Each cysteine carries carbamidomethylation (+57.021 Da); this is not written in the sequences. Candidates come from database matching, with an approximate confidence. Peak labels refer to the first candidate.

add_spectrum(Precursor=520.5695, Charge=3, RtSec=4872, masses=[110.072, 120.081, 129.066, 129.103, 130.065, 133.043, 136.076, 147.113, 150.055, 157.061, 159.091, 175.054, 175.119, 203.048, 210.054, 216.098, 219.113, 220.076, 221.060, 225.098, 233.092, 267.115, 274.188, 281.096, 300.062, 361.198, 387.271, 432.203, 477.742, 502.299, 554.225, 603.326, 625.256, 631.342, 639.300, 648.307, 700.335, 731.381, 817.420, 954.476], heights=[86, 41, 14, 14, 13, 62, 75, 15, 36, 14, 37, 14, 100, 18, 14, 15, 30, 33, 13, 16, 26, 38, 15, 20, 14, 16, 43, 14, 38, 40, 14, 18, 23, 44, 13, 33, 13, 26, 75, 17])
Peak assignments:
175.119 y1
110.072 H immonium
817.420 y6
133.043 a1
631.342 y5
387.271 y3
502.299 y4
477.742 y7++
159.091 W immonium
648.307 y10-NH3++
220.076 a2
954.476 y7
274.188 y2
216.098 SQ internal
700.335 y11++
ID: CSQTEHWEDLVR - firm
PTMs: only the fixed ones; Monoisotopic mass: 1558.6834 Da; Intensity explained: 54%; Cleavages seen: 8 of 11; Species: Caenorhabditis elegans; Neutral mass: 1558.687 Da; Residues whose order the peaks leave open: S2-E5

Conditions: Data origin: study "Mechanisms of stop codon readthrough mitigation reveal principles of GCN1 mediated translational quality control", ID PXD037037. The study's record names Caenorhabditis elegans and Homo sapiens. The protease here was trypsin. The mass spectrometer used was Q Exactive HF, with HCD as the fragmentation method.